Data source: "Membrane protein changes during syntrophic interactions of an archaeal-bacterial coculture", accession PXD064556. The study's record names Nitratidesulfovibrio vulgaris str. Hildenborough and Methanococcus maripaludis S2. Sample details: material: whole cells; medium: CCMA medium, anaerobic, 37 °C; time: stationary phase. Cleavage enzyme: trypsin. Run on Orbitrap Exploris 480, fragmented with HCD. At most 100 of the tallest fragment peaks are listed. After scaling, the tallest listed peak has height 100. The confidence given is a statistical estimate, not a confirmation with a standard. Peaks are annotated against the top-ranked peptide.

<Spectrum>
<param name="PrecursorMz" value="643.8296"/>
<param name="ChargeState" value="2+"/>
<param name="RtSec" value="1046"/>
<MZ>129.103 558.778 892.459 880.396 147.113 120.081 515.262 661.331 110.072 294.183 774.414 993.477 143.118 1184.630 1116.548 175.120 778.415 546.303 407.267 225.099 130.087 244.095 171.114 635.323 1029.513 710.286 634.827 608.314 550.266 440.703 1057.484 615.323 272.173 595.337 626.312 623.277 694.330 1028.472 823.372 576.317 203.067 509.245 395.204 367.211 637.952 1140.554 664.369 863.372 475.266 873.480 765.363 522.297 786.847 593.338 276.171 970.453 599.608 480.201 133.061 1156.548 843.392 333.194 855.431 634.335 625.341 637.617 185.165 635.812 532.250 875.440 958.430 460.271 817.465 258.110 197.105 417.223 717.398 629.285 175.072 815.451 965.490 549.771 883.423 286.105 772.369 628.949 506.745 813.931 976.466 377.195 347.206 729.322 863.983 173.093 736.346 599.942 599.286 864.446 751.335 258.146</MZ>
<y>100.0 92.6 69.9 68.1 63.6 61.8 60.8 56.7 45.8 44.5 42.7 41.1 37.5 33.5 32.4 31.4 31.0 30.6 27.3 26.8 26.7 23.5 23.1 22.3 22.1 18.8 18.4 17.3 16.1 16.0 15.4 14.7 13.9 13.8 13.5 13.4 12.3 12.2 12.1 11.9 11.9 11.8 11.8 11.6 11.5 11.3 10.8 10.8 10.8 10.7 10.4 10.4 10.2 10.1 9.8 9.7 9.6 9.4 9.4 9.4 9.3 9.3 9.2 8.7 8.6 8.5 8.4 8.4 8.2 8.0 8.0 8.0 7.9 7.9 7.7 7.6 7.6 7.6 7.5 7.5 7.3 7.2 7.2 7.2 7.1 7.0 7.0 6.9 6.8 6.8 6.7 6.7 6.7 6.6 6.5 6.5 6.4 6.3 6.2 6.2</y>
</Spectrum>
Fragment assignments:
147.113 → y1 +K
294.183 → y2 +F
407.267 → y3 +L
522.297 → y4 +D
593.338 → y5 +A
664.369 → y6 +A
778.415 → y7 +N
892.459 → y8 +N
1029.513 → y9 +H
515.262 → y9++
1116.548 → y10 +S
558.778 → y10++
608.314 → y11++ +V
171.114 → b2 +AV
258.146 → b3 +S
395.204 → b4 +H
509.245 → b5 +N
694.330 → b7 +NA
765.363 → b8 +A
880.396 → b9 +D
440.703 → b9++
993.477 → b10 +L
1140.554 → b11 +F
129.103 → y1-H2O
130.087 → y1-NH3
276.171 → y2-H2O
875.440 → y8-NH3
506.745 → y9-NH3++
549.771 → y10-H2O++
550.266 → y10-NH3++
377.195 → b4-H2O
863.372 → b9-NH3
143.118 → a2
367.211 → a4
965.490 → a10
634.827 → parent-H2O++
635.323 → parent-NH3++
197.105 → internal-SH-CO
225.099 → internal-SH
258.110 → internal-AAD
110.072 → Imm-H
120.081 → Imm-F
Candidate: AVSHNNAADLFK
How sure: 99%
Could also be: none found
Molecular formula: C56H87N17O18 | Cleavages seen: 11 of 11 | Source protein: Uncharacterized protein (MMP0432, Q6M040) | Precursor neutral mass: 1285.645 Da | Residues whose order the peaks leave open: none